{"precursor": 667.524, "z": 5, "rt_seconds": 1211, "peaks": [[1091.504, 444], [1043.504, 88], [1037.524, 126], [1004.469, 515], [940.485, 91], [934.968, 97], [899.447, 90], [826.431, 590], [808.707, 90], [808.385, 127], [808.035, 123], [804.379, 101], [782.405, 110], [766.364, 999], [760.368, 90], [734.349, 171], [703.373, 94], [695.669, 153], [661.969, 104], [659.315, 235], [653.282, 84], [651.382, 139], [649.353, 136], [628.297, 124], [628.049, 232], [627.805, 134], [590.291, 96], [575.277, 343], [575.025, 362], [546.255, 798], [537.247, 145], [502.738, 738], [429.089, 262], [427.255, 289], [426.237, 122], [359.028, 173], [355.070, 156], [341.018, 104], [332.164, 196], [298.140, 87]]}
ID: ADTLKPEAPNPDTDAYAHESELDAHLQTKR
Probability correct: 0.90
Other candidates: nothing close
Molecular formula: C142H221N41O52 | Backbone bonds with an ion: 9 of 29 | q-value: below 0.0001 | Source protein: NADH-quinone oxidoreductase subunit D (nuoD, Q1D8S7) | Organism: Myxococcus xanthus | Stretches of unproven order: A1-A8, P11-D12, T13-D14, Y16-A17, H18-E19, S20-D23, A24-R30
Marked peaks: internal-PEA (298.140), internal-KPEA (426.237), y7^2 (427.255), y11^2 (649.353), y18^3 (695.669), y20^3 (766.364), y13^2 (782.405), y21^3 (804.379), b8 (826.431), y15^2 (899.447), y16^2 (934.968), b10 (1037.524), y19-18^2 (1091.504)

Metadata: Species of origin: Myxococcus xanthus. The protein sample was treated with trypsin for digestion. For these measurements the instrument was Orbitrap Exploris 480 and fragmentation was done by HCD.